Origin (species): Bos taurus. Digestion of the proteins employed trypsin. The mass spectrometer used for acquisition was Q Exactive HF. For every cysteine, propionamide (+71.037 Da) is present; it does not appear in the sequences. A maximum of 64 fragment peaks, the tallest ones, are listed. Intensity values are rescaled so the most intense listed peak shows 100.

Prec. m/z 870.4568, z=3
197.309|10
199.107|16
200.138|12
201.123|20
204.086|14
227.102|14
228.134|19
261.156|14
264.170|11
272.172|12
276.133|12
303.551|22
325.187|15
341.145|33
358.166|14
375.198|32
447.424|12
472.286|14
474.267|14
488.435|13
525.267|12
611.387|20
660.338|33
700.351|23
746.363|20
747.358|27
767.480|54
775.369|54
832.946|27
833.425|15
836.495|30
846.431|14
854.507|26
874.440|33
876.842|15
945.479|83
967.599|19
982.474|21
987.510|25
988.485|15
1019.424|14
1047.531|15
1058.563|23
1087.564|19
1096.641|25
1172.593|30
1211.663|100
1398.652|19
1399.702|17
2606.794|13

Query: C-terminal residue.
Lysine, written K.

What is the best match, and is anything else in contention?
IREVLGVSIEDPENLAVDWVNNK
Match confidence: 99%

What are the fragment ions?
  261.16 y2
  375.20 y3
  474.27 y4
  660.34 y5
  775.37 y6
  874.44 y7
  945.48 y8
  1058.56 y9
  1172.59 y10
  611.39 b5
  767.48 b7
  854.51 b8
  967.60 b9
  1096.64 b10
  1211.66 b11
  832.95 b15^2
  358.17 y3-NH3
  1047.53 y19-H2O^2
  836.50 b8-H2O
  199.11 internal PE-CO
  200.14 internal NL-CO
  201.12 internal SI
  227.10 internal PE
  228.13 internal NL
  341.15 internal PEN
  525.27 internal PENLA

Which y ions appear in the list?
y2, y3, y4, y5, y6, y7, y8, y9 and y10.